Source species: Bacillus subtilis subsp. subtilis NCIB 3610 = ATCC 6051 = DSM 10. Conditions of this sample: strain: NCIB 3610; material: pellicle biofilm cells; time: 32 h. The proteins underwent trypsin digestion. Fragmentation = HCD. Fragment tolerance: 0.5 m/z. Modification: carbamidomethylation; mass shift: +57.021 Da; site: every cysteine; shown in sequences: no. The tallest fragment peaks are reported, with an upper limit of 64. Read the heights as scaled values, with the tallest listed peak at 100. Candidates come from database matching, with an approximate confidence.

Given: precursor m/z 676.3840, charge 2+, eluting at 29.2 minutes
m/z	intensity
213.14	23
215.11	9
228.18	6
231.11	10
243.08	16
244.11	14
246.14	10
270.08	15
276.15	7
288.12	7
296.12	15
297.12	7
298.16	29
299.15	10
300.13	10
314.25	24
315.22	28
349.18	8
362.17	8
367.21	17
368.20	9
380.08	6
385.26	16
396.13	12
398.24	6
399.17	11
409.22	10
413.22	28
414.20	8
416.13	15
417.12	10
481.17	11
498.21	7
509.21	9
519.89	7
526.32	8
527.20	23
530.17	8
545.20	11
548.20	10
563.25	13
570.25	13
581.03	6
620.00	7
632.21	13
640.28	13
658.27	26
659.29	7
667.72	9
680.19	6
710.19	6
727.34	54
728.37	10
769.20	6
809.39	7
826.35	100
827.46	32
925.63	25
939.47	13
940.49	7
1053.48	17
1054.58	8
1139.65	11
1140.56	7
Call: LVTIVGHGAEEVK [0.99]
PTMs: none
Formula: C60H102N16O19
Monoisotopic mass: 1350.7507 Da
Error: +2.0 ppm
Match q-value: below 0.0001
Protein match: Bifunctional protein GlmU (glmU, P14192)
Residues: 49-61
Species: Bacillus subtilis
Measured neutral mass: 1350.753 Da
Stretches of unproven order: G8-E11, V12-K13
Peak labels: 213.14 is b(2) | 228.18 is y(2)-H2O | 246.14 is y(2) | 296.12 is b(3)-H2O | 314.25 is b(3) | 385.26 is y(7)^2 | 399.17 is a(4) | 409.22 is b(4)-H2O | 498.21 is a(5) | 519.89 is y(10)^2 | 526.32 is b(5) | 570.25 is y(11)^2 | 620.00 is y(12)^2 | 632.21 is y(6) | 769.20 is y(7) | 809.39 is y(8)-NH3 | 826.35 is y(8) | 827.46 is y(8) M+1 | 925.63 is y(9) | 1139.65 is y(11) | 1140.56 is y(11) M+1